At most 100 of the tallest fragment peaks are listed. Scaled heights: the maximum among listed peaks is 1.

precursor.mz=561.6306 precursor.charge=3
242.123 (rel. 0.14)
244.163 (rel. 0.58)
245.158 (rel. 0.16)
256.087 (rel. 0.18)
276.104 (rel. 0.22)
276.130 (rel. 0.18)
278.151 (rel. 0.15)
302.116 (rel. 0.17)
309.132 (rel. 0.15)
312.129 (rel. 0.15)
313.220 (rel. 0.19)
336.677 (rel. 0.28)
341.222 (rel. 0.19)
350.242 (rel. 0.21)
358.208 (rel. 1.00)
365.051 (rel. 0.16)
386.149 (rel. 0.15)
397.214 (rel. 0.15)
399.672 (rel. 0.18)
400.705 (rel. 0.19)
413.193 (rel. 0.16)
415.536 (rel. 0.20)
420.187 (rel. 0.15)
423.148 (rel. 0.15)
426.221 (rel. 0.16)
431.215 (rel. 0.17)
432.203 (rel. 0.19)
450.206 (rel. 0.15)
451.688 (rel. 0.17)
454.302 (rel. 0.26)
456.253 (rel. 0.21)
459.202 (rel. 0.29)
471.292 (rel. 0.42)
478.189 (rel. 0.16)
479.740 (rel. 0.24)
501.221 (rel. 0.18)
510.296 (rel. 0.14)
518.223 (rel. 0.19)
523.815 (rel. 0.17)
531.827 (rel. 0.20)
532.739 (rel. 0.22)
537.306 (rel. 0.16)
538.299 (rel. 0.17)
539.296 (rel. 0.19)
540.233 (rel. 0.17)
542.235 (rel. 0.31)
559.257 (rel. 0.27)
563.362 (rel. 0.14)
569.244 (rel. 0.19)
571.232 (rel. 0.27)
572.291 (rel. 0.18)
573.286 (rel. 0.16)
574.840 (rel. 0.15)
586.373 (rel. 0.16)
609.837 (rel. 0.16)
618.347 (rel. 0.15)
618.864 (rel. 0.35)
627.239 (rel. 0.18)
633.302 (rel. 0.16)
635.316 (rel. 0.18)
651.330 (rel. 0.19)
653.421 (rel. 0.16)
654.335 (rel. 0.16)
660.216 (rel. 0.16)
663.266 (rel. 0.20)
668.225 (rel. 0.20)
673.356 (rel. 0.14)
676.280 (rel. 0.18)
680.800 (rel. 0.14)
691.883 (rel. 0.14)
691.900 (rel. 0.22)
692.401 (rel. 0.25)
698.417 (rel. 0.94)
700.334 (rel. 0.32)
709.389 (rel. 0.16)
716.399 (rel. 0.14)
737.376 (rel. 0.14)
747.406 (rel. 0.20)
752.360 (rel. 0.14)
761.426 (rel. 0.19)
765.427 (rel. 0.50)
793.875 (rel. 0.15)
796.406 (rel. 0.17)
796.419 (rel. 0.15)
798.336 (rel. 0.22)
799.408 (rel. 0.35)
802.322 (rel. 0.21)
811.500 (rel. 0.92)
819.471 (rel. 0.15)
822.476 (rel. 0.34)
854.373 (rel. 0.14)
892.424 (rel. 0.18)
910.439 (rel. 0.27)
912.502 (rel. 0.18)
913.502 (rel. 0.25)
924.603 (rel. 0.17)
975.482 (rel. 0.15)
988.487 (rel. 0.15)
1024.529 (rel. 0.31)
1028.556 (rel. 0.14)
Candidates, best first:
1) GDQFSSHLINLLNPK - 99%
Chemical formula: C75H119N21O23; Protein: Phospholipase A-2-activating protein (Plaa, P27612); Measured neutral mass: 1681.870 Da; Order taken from the database: G1-Q3, S6-H7, N10-L11, P14-K15
Fragment ions: y2 (244.16), internal SSH (312.13), y3 (358.21), internal LINL (454.30), y4 (471.29), internal DQFS (478.19), y10++ (574.84), y11-NH3++ (609.84), y11++ (618.35), b12-H2O++ (654.34), y12++ (691.90), y12++ M+1 (692.40), y6 (698.42), y13-NH3++ (747.41), y7 (811.50), b8-H2O (854.37), y8 (924.60)

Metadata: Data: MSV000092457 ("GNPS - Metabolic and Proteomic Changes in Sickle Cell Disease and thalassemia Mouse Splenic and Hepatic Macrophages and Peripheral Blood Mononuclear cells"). Origin (species): Mus musculus. Conditions of this sample: material: spleen macrophages; health: beta-thalassemia; genotype: Hbbth3/+ (heterozygous beta1/beta2 globin deletion). The protease here was trypsin. What were the spectra measured on? timsTOF Pro 2.